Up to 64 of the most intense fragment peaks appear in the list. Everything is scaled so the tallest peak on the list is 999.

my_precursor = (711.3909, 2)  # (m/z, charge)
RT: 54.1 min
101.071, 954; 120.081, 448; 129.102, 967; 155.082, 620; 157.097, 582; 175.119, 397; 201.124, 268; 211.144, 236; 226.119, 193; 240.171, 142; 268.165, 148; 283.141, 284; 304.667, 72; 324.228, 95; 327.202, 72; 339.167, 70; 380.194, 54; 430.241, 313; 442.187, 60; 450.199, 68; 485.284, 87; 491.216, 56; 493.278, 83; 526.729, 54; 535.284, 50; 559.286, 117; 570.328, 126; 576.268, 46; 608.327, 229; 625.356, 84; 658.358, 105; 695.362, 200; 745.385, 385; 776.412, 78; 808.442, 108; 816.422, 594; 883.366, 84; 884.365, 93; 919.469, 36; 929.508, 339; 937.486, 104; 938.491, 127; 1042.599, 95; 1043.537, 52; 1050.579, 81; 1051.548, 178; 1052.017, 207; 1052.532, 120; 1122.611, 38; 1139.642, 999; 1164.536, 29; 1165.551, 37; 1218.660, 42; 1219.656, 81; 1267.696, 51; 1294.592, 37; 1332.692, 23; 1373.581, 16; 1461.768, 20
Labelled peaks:
175.119 → y(1) +R
430.241 → y(4) +PSA
559.286 → y(5) +E
658.358 → y(6) +V
745.385 → y(7) +S
816.422 → y(8) +A
929.508 → y(9) +L
1042.599 → y(10) +L
1139.642 → y(11) +P
570.328 → y(11)(2+)
1267.696 → y(12) +Q
155.082 → b(2) +GP
283.141 → b(3) +Q
380.194 → b(4) +P
493.278 → b(5) +L
1122.611 → y(11)-NH3
625.356 → y(12)-H2O(2+)
211.144 → internal-PL
226.119 → internal-PQ
324.228 → internal-PLL
101.071 → Q immonium
Interpretation: GPQPLLASVEPSAR (almost certain)
Chemical formula: C62H104N18O20
Monoisotopic mass: 1420.7674 Da
Error: -0.1 ppm
Bonds covered: 10 of 13
Protein match: Zinc finger and BTB domain-containing protein 3 (Zbtb3, Q91X45)
Species: Mus musculus
Order not fixed by the main ion series: G1-P2, P11-A13

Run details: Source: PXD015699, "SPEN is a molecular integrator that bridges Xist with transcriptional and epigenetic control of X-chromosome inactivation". The specimen is from Mus musculus. The study asks how the Xist-binding protein SPEN mediates gene silencing during X-chromosome loss of activity in mouse embryos and embryonic stem cells. Proteomics after GFP-trap pull-down from nuclear extracts was used to identify protein partners of SPEN's SPOC domain. Sample details: material: nuclear extract; extract: GFP-trap immunoprecipitate. For digestion, trypsin was used. The peptide ions were fragmented by HCD; the mass spectrometer was Q Exactive HF-X.